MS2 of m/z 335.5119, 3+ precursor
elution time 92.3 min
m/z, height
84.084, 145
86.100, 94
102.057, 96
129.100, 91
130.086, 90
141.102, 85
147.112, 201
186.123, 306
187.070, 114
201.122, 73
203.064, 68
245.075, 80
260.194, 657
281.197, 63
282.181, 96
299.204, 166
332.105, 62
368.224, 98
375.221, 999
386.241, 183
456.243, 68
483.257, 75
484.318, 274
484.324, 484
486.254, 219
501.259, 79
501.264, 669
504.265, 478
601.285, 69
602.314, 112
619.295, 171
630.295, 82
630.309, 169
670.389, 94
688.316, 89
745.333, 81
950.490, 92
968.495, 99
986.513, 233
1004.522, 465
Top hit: (cam)-KLSDEDIK
How sure: 85%
Lower-ranked matches: K(cam)LSDEDIK (5%)
Too few site-determining ions to place the modification firmly.
Error: -4.7 ppm
Backbone bonds with an ion: 7 of 7
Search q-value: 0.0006
Residues whose order the peaks leave open: none
Interpreted peaks under the best match:
y1-H2O	129.100
y1-NH3	130.086
b2-H2O(2+)	141.102
y1	147.112
b1	186.123
internal LS	201.122
internal SD	203.064
internal DE	245.075
y2	260.194
b2-H2O	281.197
b2-NH3	282.181
b2	299.204
internal SDE	332.105
b3-H2O	368.224
y3	375.221
b3	386.241
b4-H2O	483.257
y4-H2O	486.254
b4	501.264
y4	504.265
y5-H2O	601.285
a5	602.314
y5	619.295
b5	630.309
y6-H2O	688.316
b6	745.333
prec	1004.522

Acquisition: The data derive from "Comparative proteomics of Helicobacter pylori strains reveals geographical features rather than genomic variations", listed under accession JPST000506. Sample details: organism: Helicobacter pylori. Proteins were cut into peptides with trypsin.